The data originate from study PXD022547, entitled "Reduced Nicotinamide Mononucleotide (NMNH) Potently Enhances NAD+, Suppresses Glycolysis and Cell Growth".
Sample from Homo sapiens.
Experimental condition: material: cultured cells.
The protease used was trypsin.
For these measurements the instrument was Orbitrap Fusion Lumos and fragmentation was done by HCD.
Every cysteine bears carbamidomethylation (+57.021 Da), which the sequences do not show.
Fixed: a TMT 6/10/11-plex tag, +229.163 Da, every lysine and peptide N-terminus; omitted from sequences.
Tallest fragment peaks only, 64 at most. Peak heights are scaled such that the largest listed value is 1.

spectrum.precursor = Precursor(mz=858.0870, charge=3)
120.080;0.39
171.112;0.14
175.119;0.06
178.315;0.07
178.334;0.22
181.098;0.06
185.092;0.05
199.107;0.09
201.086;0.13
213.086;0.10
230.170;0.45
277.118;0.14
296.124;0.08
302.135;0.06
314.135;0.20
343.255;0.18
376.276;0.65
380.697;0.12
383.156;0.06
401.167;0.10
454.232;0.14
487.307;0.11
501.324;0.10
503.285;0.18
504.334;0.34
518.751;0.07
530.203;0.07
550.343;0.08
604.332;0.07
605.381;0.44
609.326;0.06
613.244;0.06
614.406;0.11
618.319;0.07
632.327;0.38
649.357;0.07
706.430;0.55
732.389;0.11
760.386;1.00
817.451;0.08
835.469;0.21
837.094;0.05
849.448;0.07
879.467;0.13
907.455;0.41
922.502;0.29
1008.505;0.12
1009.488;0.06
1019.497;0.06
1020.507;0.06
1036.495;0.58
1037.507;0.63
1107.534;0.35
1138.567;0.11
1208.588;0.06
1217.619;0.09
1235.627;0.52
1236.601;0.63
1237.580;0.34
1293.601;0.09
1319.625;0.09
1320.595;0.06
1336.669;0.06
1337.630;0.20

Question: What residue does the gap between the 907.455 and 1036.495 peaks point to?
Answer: The distance between the peaks is 129.040, which fits the residue mass of glutamate (E), 129.043.

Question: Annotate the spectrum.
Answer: y1 +K = 376.276, y2 +Q = 504.334, y3 +T = 605.381, y4 +T = 706.430, y5 +E = 835.469, y6 +S = 922.502, y9 +PTD = 1235.627, y9++ = 618.319, y10 +T = 1336.669, b1 +I = 343.255, b2 +C = 503.285, b3 +E = 632.327, b4 +Q = 760.386, b5 +F = 907.455, b6 +E = 1036.495, b7 +A = 1107.534, b9 +ET = 1337.630, y2-NH3 = 487.307, y7-NH3 = 1020.507, y9-H2O = 1217.619, b9-H2O = 1319.625, b9-NH3 = 1320.595, a3 = 604.332, a4 = 732.389, a6 = 1008.505, internal-TP-CO = 171.112, internal-TP-H2O = 181.098, internal-TP = 199.107, internal-EA = 201.086, internal-FE = 277.118, internal-PTD-H2O = 296.124, internal-AET = 302.135, internal-PTD = 314.135, internal-PTDS = 401.167, imm F = 120.080, intact tag = 230.170, b6 13C = 1037.507

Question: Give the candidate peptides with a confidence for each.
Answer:
1. ICEQFEAETPTDSETTQK | 99%

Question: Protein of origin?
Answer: Peroxisomal biogenesis factor 19 (PEX19, P40855), residues 228 to 245.

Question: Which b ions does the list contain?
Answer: b1, b2, b3, b4, b5, b6, b7 and b9.